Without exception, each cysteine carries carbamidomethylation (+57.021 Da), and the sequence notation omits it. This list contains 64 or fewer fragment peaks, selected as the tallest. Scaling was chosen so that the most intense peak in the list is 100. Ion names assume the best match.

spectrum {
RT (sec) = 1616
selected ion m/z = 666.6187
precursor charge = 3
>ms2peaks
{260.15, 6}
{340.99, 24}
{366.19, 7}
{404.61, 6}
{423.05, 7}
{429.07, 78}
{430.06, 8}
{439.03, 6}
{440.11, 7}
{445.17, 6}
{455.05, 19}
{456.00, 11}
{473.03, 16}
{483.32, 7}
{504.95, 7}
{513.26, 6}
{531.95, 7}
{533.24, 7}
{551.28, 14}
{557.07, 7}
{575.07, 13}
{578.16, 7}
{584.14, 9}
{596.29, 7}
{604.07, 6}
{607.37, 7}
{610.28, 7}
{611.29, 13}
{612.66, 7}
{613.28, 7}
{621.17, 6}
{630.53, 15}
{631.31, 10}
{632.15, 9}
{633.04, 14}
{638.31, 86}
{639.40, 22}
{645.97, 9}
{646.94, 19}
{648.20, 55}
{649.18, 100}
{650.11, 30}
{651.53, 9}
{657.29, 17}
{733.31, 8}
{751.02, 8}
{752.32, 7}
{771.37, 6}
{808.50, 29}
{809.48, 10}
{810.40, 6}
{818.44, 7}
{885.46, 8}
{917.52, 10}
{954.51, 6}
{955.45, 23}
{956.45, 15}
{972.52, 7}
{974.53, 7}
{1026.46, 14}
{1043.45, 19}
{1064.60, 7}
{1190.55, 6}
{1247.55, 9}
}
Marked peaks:
638.31  y5
808.50  y7
955.45  y8
639.40  y5+i
1043.45  b9
956.45  y8+i
1026.46  y9
551.28  y4
611.29  b5
809.48  y7+i
917.52  b16-H2O^2 or y16-NH3^2
1247.55  b11
733.31  y6-H2O
885.46  b7
483.32  b4
533.24  y4-H2O
1190.55  b10
260.15  y2
771.37  b6
Best match: FGDYQCNSAM[Oxidation]GISQM[Dioxidation]LK (prob. 90%)
Formula: C82H128N22O30S3
Precursor mass error: +0.7 ppm
Share of listed intensity explained: 33%
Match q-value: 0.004
Measured neutral mass: 1996.834 Da
Residues whose order the peaks leave open: F1-Y4, Q14-M15, L16-K17

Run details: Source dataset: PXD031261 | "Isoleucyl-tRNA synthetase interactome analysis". The material is from Homo sapiens. Recorded for this sample: strain: HEK293T; material: cells; extract: anti-Flag affinity purification eluate, in-gel tryptic digest. Proteins were digested with trypsin. Note that the data were acquired on Orbitrap Fusion Lumos with CID fragmentation. Fragment m/z values are accurate only to about 0.5.